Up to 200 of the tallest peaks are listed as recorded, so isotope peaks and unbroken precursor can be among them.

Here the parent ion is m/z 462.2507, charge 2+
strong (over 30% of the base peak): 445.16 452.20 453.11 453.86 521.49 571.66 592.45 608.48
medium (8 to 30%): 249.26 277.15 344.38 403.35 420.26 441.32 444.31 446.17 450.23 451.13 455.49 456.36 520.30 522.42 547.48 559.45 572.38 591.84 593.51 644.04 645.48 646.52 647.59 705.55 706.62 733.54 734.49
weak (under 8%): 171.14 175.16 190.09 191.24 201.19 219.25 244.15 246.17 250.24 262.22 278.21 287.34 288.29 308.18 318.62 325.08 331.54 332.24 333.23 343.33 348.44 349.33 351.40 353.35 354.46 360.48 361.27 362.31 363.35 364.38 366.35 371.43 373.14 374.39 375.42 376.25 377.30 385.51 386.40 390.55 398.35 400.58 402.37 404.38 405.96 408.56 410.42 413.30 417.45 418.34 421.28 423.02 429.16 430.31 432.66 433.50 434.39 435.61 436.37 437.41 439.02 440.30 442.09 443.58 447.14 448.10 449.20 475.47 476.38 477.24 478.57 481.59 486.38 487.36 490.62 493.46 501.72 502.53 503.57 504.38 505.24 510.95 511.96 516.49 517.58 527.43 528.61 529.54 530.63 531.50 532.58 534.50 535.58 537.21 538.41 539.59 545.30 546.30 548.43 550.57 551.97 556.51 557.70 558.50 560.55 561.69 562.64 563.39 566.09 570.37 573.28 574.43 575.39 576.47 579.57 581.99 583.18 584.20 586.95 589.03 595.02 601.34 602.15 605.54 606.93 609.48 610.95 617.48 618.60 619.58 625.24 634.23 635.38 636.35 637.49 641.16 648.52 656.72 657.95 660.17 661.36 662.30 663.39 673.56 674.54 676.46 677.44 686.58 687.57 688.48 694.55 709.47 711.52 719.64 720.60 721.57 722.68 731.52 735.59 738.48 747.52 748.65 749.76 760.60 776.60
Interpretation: FALATASSR, probability 0.99
Modifications: none; Chemical formula: C40H66N12O13; Theoretical neutral mass: 922.4872 Da; Mass error: -0.4 ppm; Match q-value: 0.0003; Measured neutral mass: 922.487 Da
What each peak is:
| m/z | ion |
|---|---|
| 262.22 | y2 |
| 349.33 | y3 |
| 420.26 | y4 |
| 521.49 | y5 |
| 592.45 | y6 |
| 705.55 | y7 |
| 219.25 | b2 |
| 403.35 | b4 |
| 453.11 | prec-H2O(2+) |
| 404.38 | b4 13C |
| 421.28 | y4 13C |
| 522.42 | y5 13C |
| 593.51 | y6 13C |
| 706.62 | y7 13C |

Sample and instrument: Sample species: Selaginella moellendorffii. Experimental condition: run type: fraction series; material: green tissue; extract: native protein extract, size exclusion chromatography; fraction: SEC fraction 04. Protease: trypsin. For these measurements the instrument was Orbitrap Fusion Lumos. Fragment tolerance: 0.5 m/z.